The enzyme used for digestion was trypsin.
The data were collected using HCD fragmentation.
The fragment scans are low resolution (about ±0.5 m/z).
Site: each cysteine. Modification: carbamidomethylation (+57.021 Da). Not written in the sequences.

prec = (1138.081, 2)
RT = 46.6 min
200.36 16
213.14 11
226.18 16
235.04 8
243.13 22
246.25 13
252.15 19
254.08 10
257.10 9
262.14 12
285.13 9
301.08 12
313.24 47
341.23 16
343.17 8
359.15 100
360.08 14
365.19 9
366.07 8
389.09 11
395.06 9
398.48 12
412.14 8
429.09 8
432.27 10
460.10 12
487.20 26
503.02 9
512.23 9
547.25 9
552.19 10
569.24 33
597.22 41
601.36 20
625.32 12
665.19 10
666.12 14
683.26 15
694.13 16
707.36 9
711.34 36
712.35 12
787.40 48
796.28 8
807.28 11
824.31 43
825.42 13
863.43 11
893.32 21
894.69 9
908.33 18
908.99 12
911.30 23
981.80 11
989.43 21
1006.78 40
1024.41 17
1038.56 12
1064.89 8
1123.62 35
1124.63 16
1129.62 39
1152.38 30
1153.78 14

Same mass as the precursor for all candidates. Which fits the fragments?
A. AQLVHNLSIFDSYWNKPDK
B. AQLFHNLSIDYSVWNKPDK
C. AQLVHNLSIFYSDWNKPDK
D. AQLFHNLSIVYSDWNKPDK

AQLFHNLSIVYSDWNKPDK (D).

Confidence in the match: 99%
Peak assignments:
  359.15 y3
  787.40 y6
  313.24 b3
  824.31 b7
  597.22 b5
  711.34 b6
  1123.62 b10
  569.24 a5
  1152.38 y9
  487.20 y4
  911.30 b8
  893.32 b8-H2O
  989.43 y8
  601.36 y5
  1024.41 b9
  1124.63 b10 isotope
  341.23 y3-H2O
  683.26 a6 or y11 2+
  360.08 y3 isotope
  825.42 b7 isotope
  712.35 b6 isotope
  262.14 y2
  1038.56 y17 2+
  460.10 b4
  807.28 b7-NH3
  432.27 a4
  285.13 a3
  796.28 a7